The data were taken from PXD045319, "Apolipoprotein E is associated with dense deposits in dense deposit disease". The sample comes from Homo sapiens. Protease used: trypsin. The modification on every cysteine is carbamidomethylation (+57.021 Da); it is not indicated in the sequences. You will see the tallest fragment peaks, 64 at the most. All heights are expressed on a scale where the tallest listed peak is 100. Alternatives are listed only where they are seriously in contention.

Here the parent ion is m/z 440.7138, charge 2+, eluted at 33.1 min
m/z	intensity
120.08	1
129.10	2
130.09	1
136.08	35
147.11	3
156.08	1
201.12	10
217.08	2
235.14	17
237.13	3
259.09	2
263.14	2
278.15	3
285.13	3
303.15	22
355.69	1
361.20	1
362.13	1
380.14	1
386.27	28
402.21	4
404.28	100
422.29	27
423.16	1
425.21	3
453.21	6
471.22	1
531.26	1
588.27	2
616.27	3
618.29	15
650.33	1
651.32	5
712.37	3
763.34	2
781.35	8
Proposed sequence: VYSEVHF
Confidence in the match: 0.99
Could also be: nothing close
Chemical formula: C42H57N9O12 | Monoisotopic mass: 879.4127 Da | Bonds covered: 5 of 6 | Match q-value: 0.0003 | Protein: Synaptopodin (SYNPO, Q8N3V7) | Termini: one end was not made by the enzyme
Ion assignments:
136.08: immonium Y
303.15: y2+
235.14: a2+
618.29: y5+
781.35: y6+
453.21: internal-SEVH
402.21: y3+
285.13: y2-H2O+
763.34: y6-H2O+
263.14: b2+
120.08: immonium F
531.26: y4+
362.13: internal-YSE-H2O
380.14: internal-YSE